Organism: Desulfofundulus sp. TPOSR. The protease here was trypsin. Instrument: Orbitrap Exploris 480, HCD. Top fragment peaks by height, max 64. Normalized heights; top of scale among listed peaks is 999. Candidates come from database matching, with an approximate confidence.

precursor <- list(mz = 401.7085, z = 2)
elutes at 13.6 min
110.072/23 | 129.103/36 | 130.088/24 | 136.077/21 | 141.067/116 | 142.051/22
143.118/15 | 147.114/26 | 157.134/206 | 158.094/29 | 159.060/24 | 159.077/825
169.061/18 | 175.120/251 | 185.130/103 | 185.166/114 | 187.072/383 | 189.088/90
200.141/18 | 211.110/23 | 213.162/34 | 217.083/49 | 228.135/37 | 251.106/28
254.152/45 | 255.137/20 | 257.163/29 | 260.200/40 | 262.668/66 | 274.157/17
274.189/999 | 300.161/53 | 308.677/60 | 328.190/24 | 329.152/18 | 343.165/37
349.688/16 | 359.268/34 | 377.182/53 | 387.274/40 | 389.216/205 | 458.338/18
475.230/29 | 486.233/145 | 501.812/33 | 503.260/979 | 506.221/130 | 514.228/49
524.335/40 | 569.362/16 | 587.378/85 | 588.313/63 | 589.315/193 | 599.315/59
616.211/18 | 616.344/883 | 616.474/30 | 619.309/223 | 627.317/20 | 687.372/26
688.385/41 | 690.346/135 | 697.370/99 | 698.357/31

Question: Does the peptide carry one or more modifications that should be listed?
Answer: Nope.

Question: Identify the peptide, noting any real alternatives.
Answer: DALNDVR
Match confidence: confident

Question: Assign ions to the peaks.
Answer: 175.12 y1 | 274.19 y2 | 389.22 y3 | 503.26 y4 | 616.34 y5 | 308.68 y5++ | 187.07 b2 | 300.16 b3 | 158.09 y1-NH3 | 257.16 y2-NH3 | 486.23 y4-NH3 | 599.32 y5-NH3 | 169.06 b2-H2O | 159.08 a2 | 157.13 int(AL-CO) | 185.13 int(AL) | 200.14 int(LN-CO) | 228.14 int(LN) | 343.17 int(LND)

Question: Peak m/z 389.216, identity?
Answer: Peak at m/z 389.216, assigned y3: the last 3 residues (DVR), charge 1+.

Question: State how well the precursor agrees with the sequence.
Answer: We calculate m/z 401.7063, so the error is +5.4 ppm.

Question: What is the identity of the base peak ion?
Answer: m/z 274.189, ion y2, the last 2 residues (VR), charge 1+.